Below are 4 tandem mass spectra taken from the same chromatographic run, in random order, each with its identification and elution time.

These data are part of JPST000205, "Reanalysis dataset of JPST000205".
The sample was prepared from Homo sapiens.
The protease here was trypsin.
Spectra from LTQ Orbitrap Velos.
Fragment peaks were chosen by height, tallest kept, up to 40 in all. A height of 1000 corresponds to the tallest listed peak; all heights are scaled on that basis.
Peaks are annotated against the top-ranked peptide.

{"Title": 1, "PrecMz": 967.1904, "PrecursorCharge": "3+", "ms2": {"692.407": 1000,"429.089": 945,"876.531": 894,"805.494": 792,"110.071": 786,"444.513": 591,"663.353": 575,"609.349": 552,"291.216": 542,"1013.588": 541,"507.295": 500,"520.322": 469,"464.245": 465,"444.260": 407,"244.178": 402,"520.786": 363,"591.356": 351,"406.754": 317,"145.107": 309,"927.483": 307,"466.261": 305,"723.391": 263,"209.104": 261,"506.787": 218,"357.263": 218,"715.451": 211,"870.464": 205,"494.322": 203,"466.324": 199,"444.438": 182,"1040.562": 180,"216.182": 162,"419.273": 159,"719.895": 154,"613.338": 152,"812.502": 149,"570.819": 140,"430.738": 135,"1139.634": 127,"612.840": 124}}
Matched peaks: 291.216: y(1), 419.273: y(2), 520.322: y(3), 591.356: y(4), 692.407: y(5), 805.494: y(6), 876.531: y(7), 1013.588: y(8), 507.295: y(8)(2+), 244.178: b(1), 357.263: b(2), 494.322: b(3), 609.349: b(4), 723.391: b(5), 870.464: b(6), 927.483: b(7), 464.245: b(7)(2+), 1040.562: b(8), 520.786: b(8)(2+), 1139.634: b(9), 663.353: b(11)(2+), 719.895: b(12)(2+), 216.182: a(1), 466.324: a(3), 209.104: internal HA, 110.071: immonium H
Call: (+144.10)-VIHDNFGIVEGLM(+15.99)TTVHAITATQK(+144.10), 0.99
Elution time: 112.0 minutes

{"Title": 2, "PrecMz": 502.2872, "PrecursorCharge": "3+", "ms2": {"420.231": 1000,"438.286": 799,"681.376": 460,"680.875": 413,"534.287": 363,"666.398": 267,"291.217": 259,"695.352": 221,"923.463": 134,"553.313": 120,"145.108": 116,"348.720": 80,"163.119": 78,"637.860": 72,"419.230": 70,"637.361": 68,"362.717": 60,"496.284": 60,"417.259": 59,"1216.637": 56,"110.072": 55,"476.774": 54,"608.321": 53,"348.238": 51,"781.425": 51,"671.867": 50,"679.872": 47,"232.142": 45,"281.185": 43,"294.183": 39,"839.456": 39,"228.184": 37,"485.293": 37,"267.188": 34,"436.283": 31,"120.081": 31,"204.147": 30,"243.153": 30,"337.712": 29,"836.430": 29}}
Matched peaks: 291.217: y(1), 438.286: y(2), 553.313: y(3), 666.398: y(4), 781.425: y(5), 637.361: y(8)(2+), 232.142: b(1), 281.185: b(3)(2+), 362.717: b(4)(2+), 839.456: b(5), 420.231: b(5)(2+), 476.774: b(6)(2+), 534.287: b(7)(2+), 204.147: a(1), 496.284: prec-H2O(3+), 608.321: internal GK(+144.10)YD, 120.081: immonium F, 145.108: whole tag, 637.860: y(8)(2+) M+1
Call: (+144.10)-SGK(+144.10)YDLDFK(+144.10), 0.90
Elution time: 45.2 minutes

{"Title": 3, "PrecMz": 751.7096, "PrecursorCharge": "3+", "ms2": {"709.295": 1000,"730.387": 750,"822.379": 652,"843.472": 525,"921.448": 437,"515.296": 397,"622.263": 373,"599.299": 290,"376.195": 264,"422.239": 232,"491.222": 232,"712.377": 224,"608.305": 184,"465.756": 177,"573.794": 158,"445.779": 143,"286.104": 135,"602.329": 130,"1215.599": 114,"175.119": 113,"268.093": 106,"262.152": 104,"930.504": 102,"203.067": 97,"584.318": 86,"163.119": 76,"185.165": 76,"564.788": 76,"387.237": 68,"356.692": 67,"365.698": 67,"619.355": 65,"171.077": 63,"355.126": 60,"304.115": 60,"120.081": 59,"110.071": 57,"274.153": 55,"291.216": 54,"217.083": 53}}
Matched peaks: 175.119: y(1), 262.152: y(2), 376.195: y(3), 491.222: y(4), 622.263: y(5), 709.295: y(6), 822.379: y(7), 921.448: y(8), 274.153: b(1), 387.237: b(2), 515.296: b(3), 602.329: b(4), 730.387: b(5), 843.472: b(6), 930.504: b(7), 584.318: b(4)-H2O, 712.377: b(5)-H2O, 1215.599: b(10)-H2O, 203.067: internal SD, 217.083: internal DT, 286.104: internal SDT-H2O, 304.115: internal SDT
Call: (+144.10)-ELQSQISDTSVVLSMDNSR, 0.99
Elution time: 81.4 minutes

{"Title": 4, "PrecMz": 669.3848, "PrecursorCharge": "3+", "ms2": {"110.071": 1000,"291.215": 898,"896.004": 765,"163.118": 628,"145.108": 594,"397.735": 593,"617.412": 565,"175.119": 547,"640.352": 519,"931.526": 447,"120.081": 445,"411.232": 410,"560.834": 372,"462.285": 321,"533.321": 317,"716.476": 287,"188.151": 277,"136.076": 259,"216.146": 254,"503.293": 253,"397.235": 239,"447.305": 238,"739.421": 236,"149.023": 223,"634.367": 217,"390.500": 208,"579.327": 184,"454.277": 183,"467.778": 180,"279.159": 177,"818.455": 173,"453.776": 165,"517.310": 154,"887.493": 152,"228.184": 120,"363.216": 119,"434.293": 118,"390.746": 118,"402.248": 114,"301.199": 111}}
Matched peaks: 175.119: y(1), 402.248: y(3), 503.293: y(4), 640.352: y(5), 739.421: y(6), 896.004: y(15)(2+), 216.146: b(1), 397.735: b(6)(2+), 454.277: b(7)(2+), 560.834: b(9)(2+), 634.367: b(10)(2+), 887.493: y(15)-NH3(2+), 188.151: a(1), 579.327: internal PIRPD, 110.071: immonium H, 120.081: immonium F, 145.108: whole tag
Call: (+144.10)-APIRPDIVNFVHTNLR, 0.99
Elution time: 78.3 minutes